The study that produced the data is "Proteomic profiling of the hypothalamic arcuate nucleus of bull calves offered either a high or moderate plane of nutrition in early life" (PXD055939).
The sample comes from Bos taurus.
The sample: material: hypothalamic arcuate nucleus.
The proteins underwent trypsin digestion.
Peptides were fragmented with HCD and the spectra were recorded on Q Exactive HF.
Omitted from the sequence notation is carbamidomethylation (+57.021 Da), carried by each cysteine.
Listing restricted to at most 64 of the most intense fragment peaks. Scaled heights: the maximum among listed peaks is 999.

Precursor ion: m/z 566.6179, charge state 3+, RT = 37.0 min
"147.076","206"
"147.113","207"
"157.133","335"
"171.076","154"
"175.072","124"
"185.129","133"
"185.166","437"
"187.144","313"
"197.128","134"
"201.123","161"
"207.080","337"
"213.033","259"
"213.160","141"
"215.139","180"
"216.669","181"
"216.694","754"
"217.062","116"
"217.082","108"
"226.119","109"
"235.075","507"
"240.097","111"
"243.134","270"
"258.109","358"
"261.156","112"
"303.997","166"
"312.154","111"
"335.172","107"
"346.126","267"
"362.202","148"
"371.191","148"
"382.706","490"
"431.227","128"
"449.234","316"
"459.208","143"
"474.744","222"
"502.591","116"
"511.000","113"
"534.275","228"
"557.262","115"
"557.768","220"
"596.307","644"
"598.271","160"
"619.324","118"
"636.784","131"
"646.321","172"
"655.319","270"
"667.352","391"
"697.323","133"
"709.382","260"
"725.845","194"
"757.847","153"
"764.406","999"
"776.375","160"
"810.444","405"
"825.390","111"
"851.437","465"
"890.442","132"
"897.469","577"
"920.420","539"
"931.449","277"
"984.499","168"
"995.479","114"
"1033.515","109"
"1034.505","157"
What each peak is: 147.113 y1 | 667.352 y6 | 764.406 y7 | 382.706 y7^2 | 851.437 y8 | 655.319 y12^2 | 175.072 b2 | 776.375 b15^2 | 201.123 y2-NH3 | 646.321 y12-H2O^2 | 258.109 b3-H2O | 371.191 b4-H2O | 147.076 a2 | 346.126 internal SEE | 459.208 internal ISEE
Likeliest peptide: SSTISEELSPPSHQAK - good, 90%
Precursor mass error: +3.0 ppm; Bond coverage: 6 of 15; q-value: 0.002; Stretches of unproven order: T3-I4, S5-L8, P11-A15